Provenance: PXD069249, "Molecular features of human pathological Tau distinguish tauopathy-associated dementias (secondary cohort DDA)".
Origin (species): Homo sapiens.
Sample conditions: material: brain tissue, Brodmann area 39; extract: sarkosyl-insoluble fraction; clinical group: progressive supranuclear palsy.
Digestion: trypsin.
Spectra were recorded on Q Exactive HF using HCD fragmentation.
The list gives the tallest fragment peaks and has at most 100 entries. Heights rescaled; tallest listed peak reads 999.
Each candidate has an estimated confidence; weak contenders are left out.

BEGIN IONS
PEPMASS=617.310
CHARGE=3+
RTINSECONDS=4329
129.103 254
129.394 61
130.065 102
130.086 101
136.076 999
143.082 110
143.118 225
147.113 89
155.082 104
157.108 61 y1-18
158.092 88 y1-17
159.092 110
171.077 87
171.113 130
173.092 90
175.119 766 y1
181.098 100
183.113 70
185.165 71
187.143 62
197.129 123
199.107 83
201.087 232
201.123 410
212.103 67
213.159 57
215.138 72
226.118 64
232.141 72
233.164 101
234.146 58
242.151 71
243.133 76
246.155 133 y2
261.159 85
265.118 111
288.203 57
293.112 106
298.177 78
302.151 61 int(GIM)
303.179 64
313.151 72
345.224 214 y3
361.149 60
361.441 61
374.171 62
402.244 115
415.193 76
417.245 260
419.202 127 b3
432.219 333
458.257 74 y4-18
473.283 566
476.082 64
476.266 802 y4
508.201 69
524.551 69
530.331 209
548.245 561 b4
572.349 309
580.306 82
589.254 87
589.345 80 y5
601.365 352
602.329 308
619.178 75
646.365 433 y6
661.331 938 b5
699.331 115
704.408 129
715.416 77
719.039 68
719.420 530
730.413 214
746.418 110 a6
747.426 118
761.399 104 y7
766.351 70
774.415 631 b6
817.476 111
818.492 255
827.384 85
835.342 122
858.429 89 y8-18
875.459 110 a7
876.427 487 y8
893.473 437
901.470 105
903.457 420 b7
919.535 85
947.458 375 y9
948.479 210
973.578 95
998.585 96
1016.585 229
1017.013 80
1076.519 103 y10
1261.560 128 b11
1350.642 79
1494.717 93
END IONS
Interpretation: RFDEILEAS(fo)DGIMVAR 90%
Formula: C79H128N22O27S | Matched intensity: 38% | Bonds covered: 13 of 15 | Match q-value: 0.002 | Protein's organism: Homo sapiens | Measured neutral mass: 1848.908 Da | Order not shown by the fragments: R1-D3